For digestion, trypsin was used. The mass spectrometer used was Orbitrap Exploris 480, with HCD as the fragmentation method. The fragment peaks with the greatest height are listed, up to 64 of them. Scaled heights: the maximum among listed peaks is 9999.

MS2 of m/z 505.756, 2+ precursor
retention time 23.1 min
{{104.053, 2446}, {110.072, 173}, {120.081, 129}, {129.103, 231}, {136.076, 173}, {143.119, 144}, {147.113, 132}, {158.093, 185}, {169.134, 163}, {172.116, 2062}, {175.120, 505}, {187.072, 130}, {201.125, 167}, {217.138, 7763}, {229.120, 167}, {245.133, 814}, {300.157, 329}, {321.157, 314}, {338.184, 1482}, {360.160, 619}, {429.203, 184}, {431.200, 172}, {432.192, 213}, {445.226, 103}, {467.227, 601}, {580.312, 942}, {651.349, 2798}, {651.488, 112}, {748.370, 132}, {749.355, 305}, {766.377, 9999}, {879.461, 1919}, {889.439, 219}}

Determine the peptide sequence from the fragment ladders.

The 2+ precursor ion, m/z 505.756, has neutral mass 1009.497 Da.

y series, C-terminal residue first, counted from water plus a proton (19.018):
y1 175.120: +156.102 = R
y2 338.184: +163.064 = Y
y3 467.227: +129.043 = E
y4 580.312: +113.085 = L/I
y5 651.349: +71.037 = A
y6 766.377: +115.028 = D
y7 879.461: +113.084 = L/I
What is left from the last y ion to MH+: 131.04 = M

b ions read from the N-terminal end; the starting point is a proton (1.007):
b2 245.133: +244.126 = a gap (could be F + P, or L/I + M, in either order)
b3 360.160: +115.027 = D
b4 431.200: +71.040 = A

With a calculated mass of 1009.490 Da, MIDALEYR is the matched peptide. The mass differences alone cannot distinguish L from I.

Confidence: confident, 99%
Labelled peaks: Imm-M at 104.053 | Imm-Y at 136.076 | y1-NH3 at 158.093 | y1 at 175.120 | int. DA at 187.072 | int. ID-CO at 201.125 | a2 at 217.138 | int. ID at 229.120 | b2 at 245.133 | int. IDA at 300.157 | y2-NH3 at 321.157 | y2 at 338.184 | b3 at 360.160 | int. DALE at 429.203 | b4 at 431.200 | y3 at 467.227 | y4 at 580.312 | y5 at 651.349 | y6-H2O at 748.370 | y6-NH3 at 749.355 | y6 at 766.377 | y7 at 879.461